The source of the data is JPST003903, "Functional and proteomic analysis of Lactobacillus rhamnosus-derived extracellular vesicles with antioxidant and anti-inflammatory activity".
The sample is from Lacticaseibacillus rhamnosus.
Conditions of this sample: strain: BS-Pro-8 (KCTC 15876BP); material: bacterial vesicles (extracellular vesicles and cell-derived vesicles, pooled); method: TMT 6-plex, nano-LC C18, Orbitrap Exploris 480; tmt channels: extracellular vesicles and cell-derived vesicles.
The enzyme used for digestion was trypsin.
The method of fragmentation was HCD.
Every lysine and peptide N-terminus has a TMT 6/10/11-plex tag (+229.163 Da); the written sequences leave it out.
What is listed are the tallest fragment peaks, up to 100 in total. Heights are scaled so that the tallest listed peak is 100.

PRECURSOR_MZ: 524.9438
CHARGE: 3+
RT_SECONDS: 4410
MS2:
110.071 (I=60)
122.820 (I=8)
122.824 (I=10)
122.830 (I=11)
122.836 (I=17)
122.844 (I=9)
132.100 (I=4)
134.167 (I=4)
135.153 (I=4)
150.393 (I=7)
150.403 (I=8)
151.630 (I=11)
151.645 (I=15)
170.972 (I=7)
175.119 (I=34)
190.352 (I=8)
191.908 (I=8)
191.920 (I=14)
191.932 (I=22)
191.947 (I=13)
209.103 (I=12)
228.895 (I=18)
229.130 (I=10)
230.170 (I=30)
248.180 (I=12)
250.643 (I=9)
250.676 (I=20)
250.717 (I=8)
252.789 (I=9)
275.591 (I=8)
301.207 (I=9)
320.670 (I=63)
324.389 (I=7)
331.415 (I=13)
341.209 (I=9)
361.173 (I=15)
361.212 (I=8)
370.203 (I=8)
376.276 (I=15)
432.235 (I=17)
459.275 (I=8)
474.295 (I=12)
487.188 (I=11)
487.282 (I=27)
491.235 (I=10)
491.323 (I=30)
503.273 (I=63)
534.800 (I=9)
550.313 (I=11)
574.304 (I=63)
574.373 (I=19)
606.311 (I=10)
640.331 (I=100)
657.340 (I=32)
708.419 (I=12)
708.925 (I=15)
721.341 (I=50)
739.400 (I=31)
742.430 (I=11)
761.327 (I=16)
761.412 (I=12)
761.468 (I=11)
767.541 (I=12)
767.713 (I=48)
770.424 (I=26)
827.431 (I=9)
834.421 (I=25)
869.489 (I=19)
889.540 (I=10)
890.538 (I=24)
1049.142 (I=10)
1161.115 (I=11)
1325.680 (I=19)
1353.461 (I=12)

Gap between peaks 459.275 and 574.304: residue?
The difference is 115.029, which corresponds to aspartate (D), residue mass 115.027.

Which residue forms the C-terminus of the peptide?
Arginine [R].

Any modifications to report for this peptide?
Yes. Modification entry: oxidation on M5.

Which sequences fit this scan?
1) AASDM(ox)LVHAWAR (0.99)

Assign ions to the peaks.
175.119 = y1+ +R; 432.235 = y3+ +WA; 503.273 = y4+ +A; 640.331 = y5+ +H; 320.670 = y5++; 739.400 = y6+ +V; 370.203 = y6++; 301.207 = b1+ +A; 459.275 = b3+ +AS; 574.304 = b4+ +D; 721.341 = b5+ +M(ox); 834.421 = b6+ +L; 229.130 = y2-NH3+; 657.340 = b5-CH4SO+; 770.424 = b6-CH4SO+; 869.489 = b7-CH4SO+; 110.071 = immonium H; 230.170 = tag ion

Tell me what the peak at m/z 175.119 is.
m/z 175.119 represents y1+, namely the last residue (R), charge 1+.

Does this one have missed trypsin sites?
None were missed.

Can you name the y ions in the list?
y1, y3, y4, y5 and y6.

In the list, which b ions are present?
b1, b3, b4, b5 and b6.